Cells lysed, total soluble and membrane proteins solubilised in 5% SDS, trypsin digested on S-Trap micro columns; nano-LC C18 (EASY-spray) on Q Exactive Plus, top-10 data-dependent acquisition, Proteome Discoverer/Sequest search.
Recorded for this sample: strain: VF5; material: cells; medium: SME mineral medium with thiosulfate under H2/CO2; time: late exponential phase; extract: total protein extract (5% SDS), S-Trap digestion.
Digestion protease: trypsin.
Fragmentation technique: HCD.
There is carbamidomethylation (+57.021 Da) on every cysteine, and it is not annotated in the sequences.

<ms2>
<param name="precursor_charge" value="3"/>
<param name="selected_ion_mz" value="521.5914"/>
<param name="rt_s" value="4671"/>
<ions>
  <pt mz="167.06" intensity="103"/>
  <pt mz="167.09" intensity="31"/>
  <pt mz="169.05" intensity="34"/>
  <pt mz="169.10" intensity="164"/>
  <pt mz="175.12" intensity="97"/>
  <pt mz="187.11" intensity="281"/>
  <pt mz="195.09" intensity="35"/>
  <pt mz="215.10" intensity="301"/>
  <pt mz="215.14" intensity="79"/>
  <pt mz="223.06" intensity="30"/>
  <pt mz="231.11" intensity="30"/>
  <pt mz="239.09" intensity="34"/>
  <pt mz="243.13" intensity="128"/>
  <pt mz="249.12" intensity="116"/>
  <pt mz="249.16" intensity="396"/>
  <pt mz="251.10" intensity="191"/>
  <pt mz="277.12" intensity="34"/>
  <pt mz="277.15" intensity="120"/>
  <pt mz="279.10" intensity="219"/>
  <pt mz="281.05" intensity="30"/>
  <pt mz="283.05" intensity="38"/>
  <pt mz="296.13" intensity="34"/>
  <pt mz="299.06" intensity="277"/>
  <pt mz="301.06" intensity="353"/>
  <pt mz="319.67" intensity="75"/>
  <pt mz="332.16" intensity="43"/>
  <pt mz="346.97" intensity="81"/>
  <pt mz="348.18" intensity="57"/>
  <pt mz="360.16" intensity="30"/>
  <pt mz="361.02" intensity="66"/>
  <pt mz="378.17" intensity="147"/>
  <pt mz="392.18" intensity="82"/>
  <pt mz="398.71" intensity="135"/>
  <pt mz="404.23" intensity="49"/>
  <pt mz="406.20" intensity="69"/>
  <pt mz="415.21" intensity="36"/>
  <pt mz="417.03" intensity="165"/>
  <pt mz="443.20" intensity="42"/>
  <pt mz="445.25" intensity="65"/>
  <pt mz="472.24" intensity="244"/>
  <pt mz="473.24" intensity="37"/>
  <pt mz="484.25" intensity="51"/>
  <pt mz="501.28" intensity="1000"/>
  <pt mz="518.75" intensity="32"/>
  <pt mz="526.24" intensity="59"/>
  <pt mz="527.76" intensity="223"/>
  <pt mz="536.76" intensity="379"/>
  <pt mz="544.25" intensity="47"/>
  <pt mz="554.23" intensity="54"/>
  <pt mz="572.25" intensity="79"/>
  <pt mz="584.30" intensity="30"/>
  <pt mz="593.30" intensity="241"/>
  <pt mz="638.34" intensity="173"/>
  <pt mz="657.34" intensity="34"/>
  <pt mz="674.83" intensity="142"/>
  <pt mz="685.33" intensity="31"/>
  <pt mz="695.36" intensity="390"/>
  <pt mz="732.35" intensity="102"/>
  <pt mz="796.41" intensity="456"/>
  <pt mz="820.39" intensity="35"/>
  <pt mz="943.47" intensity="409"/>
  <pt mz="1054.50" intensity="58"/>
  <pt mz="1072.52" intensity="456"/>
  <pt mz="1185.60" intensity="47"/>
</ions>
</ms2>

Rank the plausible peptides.
* VDYIEFTGHPTQR - 0.99

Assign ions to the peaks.
175.12 [y1] | 404.23 [y3] | 501.28 [y4] | 638.34 [y5] | 319.67 [y5²⁺] | 695.36 [y6] | 348.18 [y6²⁺] | 796.41 [y7] | 398.71 [y7²⁺] | 943.47 [y8] | 472.24 [y8²⁺] | 1072.52 [y9] | 536.76 [y9²⁺] | 1185.60 [y10] | 593.30 [y10²⁺] | 674.83 [y11²⁺] | 732.35 [y12²⁺] | 215.10 [b2] | 378.17 [b3] | 484.25 [y4-NH3] | 1054.50 [y9-H2O] | 527.76 [y9-H2O²⁺] | 584.30 [y10-H2O²⁺] | 360.16 [b3-H2O] | 473.24 [b4-H2O] | 187.11 [a2] | 167.09 [GH-CO internal] | 195.09 [GH internal] | 215.14 [IE-CO internal] | 231.11 [FT-H2O internal] | 243.13 [IE internal] | 249.12 [FT internal] | 249.16 [YI-CO internal] | 251.10 [DY-CO internal] | 277.12 [EF internal] | 277.15 [YI internal] | 279.10 [DY internal] | 296.13 [TGH internal] | 392.18 [DYI internal] | 406.20 [YIE internal] | 443.20 [FTGH internal]

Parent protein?
cysteine desulfurase (nifS2, O66947), residues 289 to 301.